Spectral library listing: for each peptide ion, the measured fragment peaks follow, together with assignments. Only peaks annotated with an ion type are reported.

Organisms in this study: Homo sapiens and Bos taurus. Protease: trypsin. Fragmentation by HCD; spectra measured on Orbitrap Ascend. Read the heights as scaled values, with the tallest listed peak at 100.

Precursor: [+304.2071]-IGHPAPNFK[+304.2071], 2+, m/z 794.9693
(305.215, 16.1)(whole tag) (418.291, 36.9)(b1) (451.311, 20.3)(y1) (475.317, 21.7)(b2) (557.811, 7.1)(y7^2) (584.372, 33.1)(a3)
(612.375, 66.5)(b3) (780.468, 38.4)(b5) (809.478, 66.2)(y4) (880.501, 10.2)(y5) (977.560, 100.0)(y6) (1171.660, 21.9)(y8)
Chance of being right: 99%

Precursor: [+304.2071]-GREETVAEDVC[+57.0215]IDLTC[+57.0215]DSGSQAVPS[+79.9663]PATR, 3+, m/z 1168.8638
(175.117, 9.3)(y1) (305.211, 6.4)(whole tag) (444.252, 37.1)(y4) (610.325, 100.0)(y6-98) (646.321, 31.1)(b9^2) (695.853, 7.3)(b10^2)
(708.300, 26.9)(y6) (775.867, 18.0)(b11^2) (780.427, 6.8)(y8-98) (832.411, 8.9)(b12^2) (889.922, 38.1)(b13^2) (946.465, 6.6)(b14^2)
(946.972, 9.2)(b14^2+i) (1052.541, 7.7)(y11-98) (1134.519, 14.1)(b17^2) (1136.194, 6.4)(precursor-98^3) (1139.576, 9.2)(y12-98) (1250.058, 7.0)(b20^2)
(1291.631, 15.4)(b9) (1349.601, 15.4)(b22^2) (1399.143, 18.5)(b23^2) (1399.639, 50.4)(b23^2+i) (1414.622, 7.7)(y14-98) (1515.672, 6.6)(y15-98)
(1516.684, 10.3)(y15-98+i) (1778.844, 9.0)(b13)
Chance of being right: 98%